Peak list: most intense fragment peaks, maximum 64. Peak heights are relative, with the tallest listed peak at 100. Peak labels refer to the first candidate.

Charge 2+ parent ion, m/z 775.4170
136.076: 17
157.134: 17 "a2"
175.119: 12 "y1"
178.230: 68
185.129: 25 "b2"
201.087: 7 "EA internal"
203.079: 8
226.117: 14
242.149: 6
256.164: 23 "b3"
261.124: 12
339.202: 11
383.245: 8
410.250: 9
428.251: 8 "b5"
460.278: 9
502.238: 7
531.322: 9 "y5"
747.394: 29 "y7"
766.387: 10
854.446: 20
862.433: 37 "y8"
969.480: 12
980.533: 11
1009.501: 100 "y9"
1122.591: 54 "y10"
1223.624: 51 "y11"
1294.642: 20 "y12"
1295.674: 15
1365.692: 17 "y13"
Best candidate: ALAATLFDSEASVVR - 99%
Modifications: none | Calculated mass: 1548.8148 Da | Error: +3.0 ppm | Share of listed intensity explained: 63% | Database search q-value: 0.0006 | Observed mass: 1548.819 Da | Order taken from the database: A1-L2, S9-E10, A11-V14

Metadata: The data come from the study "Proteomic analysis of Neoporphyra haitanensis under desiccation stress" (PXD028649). The sample was sourced from Pyropia haitanensis. The sample: material: thalli; treatment: hydrated (control). Proteolytic enzyme: trypsin. Run on Orbitrap Fusion Lumos, fragmented with HCD.